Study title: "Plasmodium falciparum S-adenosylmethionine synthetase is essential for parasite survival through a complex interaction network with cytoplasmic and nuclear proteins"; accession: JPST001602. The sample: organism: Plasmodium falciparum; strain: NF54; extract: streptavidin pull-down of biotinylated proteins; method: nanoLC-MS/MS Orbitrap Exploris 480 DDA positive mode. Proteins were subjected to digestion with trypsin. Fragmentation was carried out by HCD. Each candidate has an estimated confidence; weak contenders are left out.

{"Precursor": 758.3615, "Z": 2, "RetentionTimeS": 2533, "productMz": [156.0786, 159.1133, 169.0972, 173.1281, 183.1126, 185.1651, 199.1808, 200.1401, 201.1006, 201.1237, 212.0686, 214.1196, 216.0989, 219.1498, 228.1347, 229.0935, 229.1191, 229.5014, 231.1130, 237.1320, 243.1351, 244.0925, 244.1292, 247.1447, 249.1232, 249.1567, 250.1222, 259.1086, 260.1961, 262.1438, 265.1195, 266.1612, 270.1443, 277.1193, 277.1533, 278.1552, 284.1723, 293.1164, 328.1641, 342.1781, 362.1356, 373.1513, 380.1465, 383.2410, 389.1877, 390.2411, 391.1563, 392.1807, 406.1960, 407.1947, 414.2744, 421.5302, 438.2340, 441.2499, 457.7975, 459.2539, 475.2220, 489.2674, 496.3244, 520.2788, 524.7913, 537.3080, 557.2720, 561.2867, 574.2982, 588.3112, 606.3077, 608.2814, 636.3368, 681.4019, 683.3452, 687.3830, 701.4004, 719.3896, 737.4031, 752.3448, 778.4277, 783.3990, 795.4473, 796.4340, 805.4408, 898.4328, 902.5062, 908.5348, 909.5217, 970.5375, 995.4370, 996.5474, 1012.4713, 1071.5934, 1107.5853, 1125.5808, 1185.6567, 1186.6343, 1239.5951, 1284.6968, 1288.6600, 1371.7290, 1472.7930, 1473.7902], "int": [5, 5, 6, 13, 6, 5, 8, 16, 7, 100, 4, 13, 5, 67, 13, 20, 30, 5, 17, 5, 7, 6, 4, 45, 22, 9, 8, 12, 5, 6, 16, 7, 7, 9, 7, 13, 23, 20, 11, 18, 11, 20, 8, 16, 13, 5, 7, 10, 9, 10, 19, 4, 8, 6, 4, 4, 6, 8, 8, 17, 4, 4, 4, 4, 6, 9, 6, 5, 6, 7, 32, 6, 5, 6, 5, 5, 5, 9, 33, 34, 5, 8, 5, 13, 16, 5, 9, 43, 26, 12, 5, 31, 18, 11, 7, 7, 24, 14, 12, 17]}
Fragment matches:
262.1438  y2
489.2674  y4
636.3368  y5
783.3990  y6
898.4328  y7
1012.4713  y8
1239.5951  y10
277.1193  b2
391.1563  b3
244.1292  y2-H2O
995.4370  y8-NH3
259.1086  b2-H2O
373.1513  b3-H2O
249.1232  a2
Peptide matches:
  EFNINDFFNLDK	very likely
Chemical formula: C70H98N16O22 | Precursor error: +2.8 ppm | Backbone bonds with an ion: 8 of 11 | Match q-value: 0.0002 | Precursor neutral mass: 1514.708 Da | Order not fixed by the main ion series: E1-F2, N9-L10, D11-K12
Further peaks fit a co-eluting peptide: VFVNNLLTSVNYINNAIVHK (3+, m/z 758.09): b2 247.1447, y2 284.1723, y3 383.2410, y4 496.3244, b5 574.2982, y6 681.4019, b6 687.3830, y7 795.4473, y8 908.5348, y9 1071.5934, y13 1472.7930